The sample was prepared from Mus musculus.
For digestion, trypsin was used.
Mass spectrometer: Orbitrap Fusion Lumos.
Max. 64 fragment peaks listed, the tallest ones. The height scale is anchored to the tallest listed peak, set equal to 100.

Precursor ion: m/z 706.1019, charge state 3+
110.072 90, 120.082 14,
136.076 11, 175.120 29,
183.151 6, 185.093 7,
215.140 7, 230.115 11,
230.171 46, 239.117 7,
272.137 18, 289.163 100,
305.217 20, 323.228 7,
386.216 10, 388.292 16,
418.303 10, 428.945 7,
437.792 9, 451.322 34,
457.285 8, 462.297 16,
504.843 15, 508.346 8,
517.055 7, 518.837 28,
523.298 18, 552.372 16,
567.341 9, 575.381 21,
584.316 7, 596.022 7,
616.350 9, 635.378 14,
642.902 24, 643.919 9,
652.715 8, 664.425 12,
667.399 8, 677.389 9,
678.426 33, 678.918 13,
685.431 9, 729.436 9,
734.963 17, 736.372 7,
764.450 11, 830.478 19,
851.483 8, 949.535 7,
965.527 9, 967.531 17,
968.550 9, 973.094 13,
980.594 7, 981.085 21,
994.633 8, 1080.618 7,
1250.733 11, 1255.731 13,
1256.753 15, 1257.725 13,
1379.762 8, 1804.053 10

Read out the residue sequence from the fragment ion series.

With a charge of 3+, the precursor at m/z 706.1019 amounts to 2115.284 Da as a neutral molecule.

Stepping through the y ions from the C-terminus, beginning from water plus a proton (19.018):
y1 175.120: +156.102 = R
y2 289.163: +114.043 = N
y(n) 616.350: +327.187 = residues not identified by this step
y(n) 729.436: +113.086 = L/I
y(n) 830.478: +101.042 = T
y(n) 967.531: +137.053 = H
y(n) 1080.618: +113.087 = L/I
y(n) 1250.733: +170.115 = possibly A + V, or G + L/I
y(n) 1379.762: +129.029 = E
The last y ion falls 736.53 short of MH+, which corresponds to K(+304.21) with the terminal +304.21

Sequence with mass gaps: [+304.2071]-K[+304.2071]E[170.115 Da]LHTL[327.187 Da]NR. Leu and Ile weigh the same, so both are written L.

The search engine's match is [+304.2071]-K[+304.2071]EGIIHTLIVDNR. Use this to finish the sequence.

170.115: GI, 170.106 by calculation
327.187: IVD, 327.179 by calculation
Whole peptide: calculated 2115.266 Da, measured 2115.284.

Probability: 99%
Annotation: 175.120 is y1, 289.163 is y2, 616.350 is y5, 729.436 is y6, 830.478 is y7, 967.531 is y8, 1080.618 is y9, 1250.733 is y11, 1379.762 is y12, 462.297 is b3++, 518.837 is b4++, 575.381 is b5++, 643.919 is b6++, 272.137 is y2-NH3, 949.535 is y8-H2O, 685.431 is b7-H2O++, 215.140 is internal TL, 239.117 is internal HT, 110.072 is H immonium, 305.217 is tag ion